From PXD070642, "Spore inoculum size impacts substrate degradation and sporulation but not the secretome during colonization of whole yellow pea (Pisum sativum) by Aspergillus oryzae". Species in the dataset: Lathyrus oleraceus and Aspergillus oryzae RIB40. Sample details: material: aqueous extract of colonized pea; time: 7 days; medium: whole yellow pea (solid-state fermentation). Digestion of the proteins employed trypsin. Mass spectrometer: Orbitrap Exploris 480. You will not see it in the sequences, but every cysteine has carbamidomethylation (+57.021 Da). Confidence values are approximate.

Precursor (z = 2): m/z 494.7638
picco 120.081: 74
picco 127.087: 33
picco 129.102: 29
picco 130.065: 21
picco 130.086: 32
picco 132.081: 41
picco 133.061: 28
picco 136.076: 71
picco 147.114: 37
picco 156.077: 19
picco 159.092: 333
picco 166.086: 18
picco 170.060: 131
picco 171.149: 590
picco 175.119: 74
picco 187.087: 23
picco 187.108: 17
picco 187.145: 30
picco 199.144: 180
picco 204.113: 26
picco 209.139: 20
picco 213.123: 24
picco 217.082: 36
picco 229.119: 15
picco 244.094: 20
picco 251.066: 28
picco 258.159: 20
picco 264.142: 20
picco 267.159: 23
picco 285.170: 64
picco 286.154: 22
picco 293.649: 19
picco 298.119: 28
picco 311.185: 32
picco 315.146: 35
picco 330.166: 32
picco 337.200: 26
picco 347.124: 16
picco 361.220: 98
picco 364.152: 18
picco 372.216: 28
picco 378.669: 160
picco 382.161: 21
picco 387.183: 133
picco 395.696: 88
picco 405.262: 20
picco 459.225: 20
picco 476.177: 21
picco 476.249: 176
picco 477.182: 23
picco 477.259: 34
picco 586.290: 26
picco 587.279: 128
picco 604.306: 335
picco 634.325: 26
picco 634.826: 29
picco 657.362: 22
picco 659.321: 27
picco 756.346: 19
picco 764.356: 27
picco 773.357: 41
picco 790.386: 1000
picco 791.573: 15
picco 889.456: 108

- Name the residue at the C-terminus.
  Arginine, i.e. R.

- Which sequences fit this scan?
  VVWQDSVR
Confidence in the match: 0.99

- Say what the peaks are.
  159.092 is imm. W | 171.149 is a2 | 175.119 is y1 | 187.108 is SV internal | 199.144 is b2 | 244.094 is QD internal | 258.159 is VW-28 internal | 286.154 is VW internal | 293.649 is y5-18^2 | 315.146 is WQ internal | 361.220 is y3 | 387.183 is y6-17^2 | 395.696 is y6^2 | 459.225 is y4-17 | 476.249 is y4 | 586.290 is y5-18 | 587.279 is y5-17 | 604.306 is y5 | 773.357 is y6-17 | 790.386 is y6 | 889.456 is y7